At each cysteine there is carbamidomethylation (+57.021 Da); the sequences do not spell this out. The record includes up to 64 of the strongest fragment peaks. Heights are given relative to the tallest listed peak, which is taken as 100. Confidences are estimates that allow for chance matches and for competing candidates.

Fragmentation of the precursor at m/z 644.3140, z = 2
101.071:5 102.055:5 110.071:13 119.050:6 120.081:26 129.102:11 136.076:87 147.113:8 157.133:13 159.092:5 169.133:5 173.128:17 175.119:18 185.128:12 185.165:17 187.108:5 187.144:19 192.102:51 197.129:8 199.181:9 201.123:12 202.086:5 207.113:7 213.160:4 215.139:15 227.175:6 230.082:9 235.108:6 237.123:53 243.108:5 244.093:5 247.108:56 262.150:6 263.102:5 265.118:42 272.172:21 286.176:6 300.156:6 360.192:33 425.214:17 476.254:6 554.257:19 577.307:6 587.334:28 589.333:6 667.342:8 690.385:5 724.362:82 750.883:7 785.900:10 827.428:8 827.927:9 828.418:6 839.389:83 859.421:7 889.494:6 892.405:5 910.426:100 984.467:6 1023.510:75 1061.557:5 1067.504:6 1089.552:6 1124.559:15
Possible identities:
- YTLADGLEYSR	almost certain, 99%
Theoretical neutral mass: 1286.6143 Da
Precursor mass error: -0.6 ppm
Bond coverage: 10 of 10
Precursor neutral mass: 1286.613 Da
Residues the ladder does not order: none
Ions assigned: E immonium (102.055); Y immonium (136.076); int LA-CO (157.133); y1 (175.119); int LA (185.128); int TL-CO (187.144); int TL-H2O (197.129); int TL (215.139); a2 (237.123); int ADG (244.093); b2-H2O (247.108); y2 (262.150); b2 (265.118); int TLA (286.176); int LAD (300.156); b3-H2O (360.192); y3 (425.214); y4 (554.257); y5 (667.342); y6 (724.362); y7 (839.389); y8 (910.426); y9 (1023.510); y10 (1124.559)

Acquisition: The sample was sourced from Homo sapiens. Fragmented by HCD.